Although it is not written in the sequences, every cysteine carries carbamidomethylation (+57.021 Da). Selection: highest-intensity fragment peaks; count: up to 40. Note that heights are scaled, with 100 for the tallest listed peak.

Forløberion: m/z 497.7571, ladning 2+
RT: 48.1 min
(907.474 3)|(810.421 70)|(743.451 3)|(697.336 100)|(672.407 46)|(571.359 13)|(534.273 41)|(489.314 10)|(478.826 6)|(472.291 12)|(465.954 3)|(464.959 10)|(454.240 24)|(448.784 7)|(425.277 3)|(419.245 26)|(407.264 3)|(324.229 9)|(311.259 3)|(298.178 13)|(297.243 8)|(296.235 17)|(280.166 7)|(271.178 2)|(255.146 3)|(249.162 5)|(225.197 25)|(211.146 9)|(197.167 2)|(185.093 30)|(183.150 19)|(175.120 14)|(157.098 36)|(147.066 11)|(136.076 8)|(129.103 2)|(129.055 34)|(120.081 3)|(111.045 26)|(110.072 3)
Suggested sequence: SPLYDMLR
ID confidence: high
Chemical formula: C44H71N11O13S
Theoretical neutral mass: 993.4954 Da
Bonds covered: 6 of 7
Source protein: Protein Mdm4 (MDM4, O15151)
Protein's organism: Homo sapiens
Order not shown by the fragments: M6-L7
What each peak is:
697.336 → y5
810.421 → y6
534.273 → y4
157.098 → a2
185.093 → b2
419.245 → y3
454.240 → y7++
183.150 → int. PL-CO
175.120 → y1
298.178 → b3
211.146 → int. PL
136.076 → Imm-Y
280.166 → b3-H2O
907.474 → y7
271.178 → y2-NH3

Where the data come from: organism=Homo sapiens. The data were collected using HCD fragmentation.